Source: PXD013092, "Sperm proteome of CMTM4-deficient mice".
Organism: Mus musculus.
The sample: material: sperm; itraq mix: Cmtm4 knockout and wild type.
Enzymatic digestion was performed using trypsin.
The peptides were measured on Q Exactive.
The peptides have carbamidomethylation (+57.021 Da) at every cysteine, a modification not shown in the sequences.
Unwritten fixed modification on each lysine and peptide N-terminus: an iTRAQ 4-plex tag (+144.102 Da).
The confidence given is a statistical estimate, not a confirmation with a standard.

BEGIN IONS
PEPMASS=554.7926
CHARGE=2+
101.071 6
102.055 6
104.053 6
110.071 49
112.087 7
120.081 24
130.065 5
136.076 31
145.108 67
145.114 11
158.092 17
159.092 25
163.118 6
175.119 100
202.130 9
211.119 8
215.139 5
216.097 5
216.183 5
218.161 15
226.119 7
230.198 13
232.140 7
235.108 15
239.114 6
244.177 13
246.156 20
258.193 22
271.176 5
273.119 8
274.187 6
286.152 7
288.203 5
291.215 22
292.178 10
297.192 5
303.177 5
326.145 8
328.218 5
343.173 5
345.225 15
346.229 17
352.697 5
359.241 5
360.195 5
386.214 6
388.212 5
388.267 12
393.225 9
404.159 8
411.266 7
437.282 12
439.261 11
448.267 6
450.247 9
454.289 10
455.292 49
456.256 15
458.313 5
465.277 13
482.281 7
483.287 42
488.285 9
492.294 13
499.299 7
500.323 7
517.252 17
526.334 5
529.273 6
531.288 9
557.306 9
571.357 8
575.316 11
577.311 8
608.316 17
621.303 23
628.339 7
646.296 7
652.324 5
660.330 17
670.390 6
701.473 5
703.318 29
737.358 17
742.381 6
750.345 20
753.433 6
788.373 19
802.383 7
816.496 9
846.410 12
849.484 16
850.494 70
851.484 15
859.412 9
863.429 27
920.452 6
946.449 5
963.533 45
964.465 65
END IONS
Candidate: TIESLMDR, probability 99%
PTMs: only the fixed ones | Elemental formula: C43[13C]3H81N12[15N]O16S | Mass error: -0.9 ppm | Explained intensity: 26% | Cleavages seen: 5 of 7 | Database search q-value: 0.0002 | Observed mass: 1107.571 Da | Residues whose order the peaks leave open: L5-D7
Assignments: 175.119 [y1+ +R], 621.303 [y5+], 750.345 [y6+ +E], 863.429 [y7+ +I], 246.156 [b1+ +T], 359.241 [b2+ +I], 488.285 [b3+ +E], 575.316 [b4+ +S], 158.092 [y1-NH3+], 273.119 [y2-NH3+], 404.159 [y3-NH3+], 846.410 [y7-NH3+], 557.306 [b4-H2O+], 670.390 [b5-H2O+], 218.161 [a1+], 102.055 [Imm-E], 104.053 [Imm-M], 112.087 [Imm-R-NH3], 145.108 [cleaved tag]